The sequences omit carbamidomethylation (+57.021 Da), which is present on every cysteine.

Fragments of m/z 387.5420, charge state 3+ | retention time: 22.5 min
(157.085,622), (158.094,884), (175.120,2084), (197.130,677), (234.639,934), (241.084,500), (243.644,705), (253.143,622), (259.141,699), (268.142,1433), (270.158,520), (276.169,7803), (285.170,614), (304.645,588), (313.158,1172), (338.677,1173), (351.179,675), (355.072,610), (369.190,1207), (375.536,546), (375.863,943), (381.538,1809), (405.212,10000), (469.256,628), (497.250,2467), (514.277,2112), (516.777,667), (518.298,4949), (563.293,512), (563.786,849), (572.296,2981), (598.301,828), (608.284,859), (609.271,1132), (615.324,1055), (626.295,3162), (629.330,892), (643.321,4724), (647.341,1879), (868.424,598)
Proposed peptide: QRTQEIETR
Estimated confidence: 99%
PTMs: none
Formula: C46H81N17O18
Monoisotopic mass: 1159.5945 Da
Precursor error: +8.3 ppm
Backbone bonds with an ion: 7 of 8
Protein match: Protein phosphatase Slingshot homolog 1 (SSH1, Q8WYL5)
Measured neutral mass: 1159.604 Da
Identified fragments:
(157.085,622) [none], (158.094,884) [y(1)-NH3], (175.120,2084) [y(1)], (197.130,677) [none], (234.639,934) [none], (241.084,500) [none], (243.644,705) [none], (253.143,622) [none], (259.141,699) [y(2)-NH3], (268.142,1433) [b(2)-NH3], (270.158,520) [none], (276.169,7803) [y(2)], (285.170,614) [b(2)], (304.645,588) [none], (313.158,1172) [b(5)-H2O++], (338.677,1173) [none], (351.179,675) [none], (355.072,610) [none], (369.190,1207) [b(3)-NH3], (375.536,546) [none], (375.863,943) [none], (381.538,1809) [prec-H2O+++], (405.212,10000) [y(3)], (469.256,628) [none], (497.250,2467) [b(4)-NH3], (514.277,2112) [b(4)], (516.777,667) [y(8)++], (518.298,4949) [y(4)], (563.293,512) [none], (563.786,849) [none], (572.296,2981) [none], (598.301,828) [none], (608.284,859) [none], (609.271,1132) [none], (615.324,1055) [a(5)], (626.295,3162) [b(5)-NH3], (629.330,892) [y(5)-H2O], (643.321,4724) [b(5)], (647.341,1879) [y(5)], (868.424,598) [b(7)-NH3]

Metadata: The sample was taken from Homo sapiens. Protease: trypsin. Peptide fragmentation: HCD.